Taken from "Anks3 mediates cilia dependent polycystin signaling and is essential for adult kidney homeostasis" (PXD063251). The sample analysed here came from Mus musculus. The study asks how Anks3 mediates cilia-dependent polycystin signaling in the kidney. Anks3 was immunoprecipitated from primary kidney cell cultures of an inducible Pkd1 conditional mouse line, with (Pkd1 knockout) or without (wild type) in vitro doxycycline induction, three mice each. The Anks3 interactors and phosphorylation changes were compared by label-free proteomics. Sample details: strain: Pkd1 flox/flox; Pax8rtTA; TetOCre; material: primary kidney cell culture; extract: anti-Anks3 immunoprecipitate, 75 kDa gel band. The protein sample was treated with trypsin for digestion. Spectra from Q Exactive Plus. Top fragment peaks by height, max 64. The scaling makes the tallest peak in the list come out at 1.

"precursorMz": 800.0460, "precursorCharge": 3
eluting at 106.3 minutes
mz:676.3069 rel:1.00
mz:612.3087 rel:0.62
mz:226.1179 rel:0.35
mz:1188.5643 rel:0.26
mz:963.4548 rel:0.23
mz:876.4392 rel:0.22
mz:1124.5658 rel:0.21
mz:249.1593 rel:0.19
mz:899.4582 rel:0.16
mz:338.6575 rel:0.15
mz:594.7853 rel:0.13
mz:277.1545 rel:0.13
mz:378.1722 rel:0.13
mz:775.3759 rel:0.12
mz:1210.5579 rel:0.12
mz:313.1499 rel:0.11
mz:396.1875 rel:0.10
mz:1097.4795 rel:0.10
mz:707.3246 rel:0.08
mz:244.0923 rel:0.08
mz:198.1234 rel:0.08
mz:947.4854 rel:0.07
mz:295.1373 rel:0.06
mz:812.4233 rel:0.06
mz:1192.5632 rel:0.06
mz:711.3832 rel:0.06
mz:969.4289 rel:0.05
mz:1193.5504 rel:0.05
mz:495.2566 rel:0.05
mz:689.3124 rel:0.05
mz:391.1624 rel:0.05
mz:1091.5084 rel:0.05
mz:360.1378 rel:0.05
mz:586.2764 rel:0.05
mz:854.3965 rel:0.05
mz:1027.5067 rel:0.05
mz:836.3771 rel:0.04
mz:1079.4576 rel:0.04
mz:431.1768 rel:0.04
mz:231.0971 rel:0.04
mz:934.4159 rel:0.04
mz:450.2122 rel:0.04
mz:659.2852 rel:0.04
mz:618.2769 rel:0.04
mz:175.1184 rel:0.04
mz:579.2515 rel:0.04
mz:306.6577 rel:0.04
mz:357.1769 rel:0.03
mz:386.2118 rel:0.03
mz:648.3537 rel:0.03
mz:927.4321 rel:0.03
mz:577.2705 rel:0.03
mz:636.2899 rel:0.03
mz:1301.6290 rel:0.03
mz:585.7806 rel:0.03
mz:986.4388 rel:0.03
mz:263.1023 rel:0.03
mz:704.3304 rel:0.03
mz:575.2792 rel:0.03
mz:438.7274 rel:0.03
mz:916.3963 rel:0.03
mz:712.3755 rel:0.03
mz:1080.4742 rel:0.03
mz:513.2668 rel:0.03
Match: LYTEEAFDQLPQSTVPEM[Oxidation]QR
ID confidence: confident
Also possible: none
Molecular formula: C104H160N26O37S | Theoretical neutral mass: 2397.1158 Da | Matched intensity: 83% | Protein: Probable ATP-dependent RNA helicase DHX35 (Dhx35, A2ACQ1) | Protein positions: 405-424 | Observed mass: 2397.116 Da | Stretches of unproven order: L1-Y2, T3-E5, S13-T14, M18-Q19
Assignments: 175.12 y1, 198.12 internal PQ-CO, 226.12 internal PQ, 231.10 internal TE, 244.09 internal DQ, 249.16 a2, 263.10 internal FD, 277.15 b2, 295.14 internal PQS-H2O, 306.66 y5-CH4SO++, 313.15 internal PQS, 338.66 y5++, 357.18 internal DQL, 360.14 internal TEE, 386.21 y3-CH4SO, 391.16 internal FDQ, 431.18 internal TEEA, 450.21 y3, 513.27 internal PQSTV, 579.25 y4, 585.78 y10-H2O++, 586.28 y10-NH3++, 594.79 y10++, 612.31 y5-CH4SO, 618.28 b5-H2O, 636.29 b5, 659.29 y5-NH3, 676.31 y5, 689.31 b6-H2O, 707.32 b6, 775.38 y6, 812.42 y7-CH4SO, 836.38 b7-H2O, 854.40 b7, 899.46 y8-CH4SO, 963.45 y8, 969.43 b8, 1079.46 b9-H2O, 1091.51 y9, 1097.48 b9, 1124.57 y10-CH4SO, 1188.56 y10, 1192.56 b10-H2O, 1193.55 b10-NH3, 1210.56 b10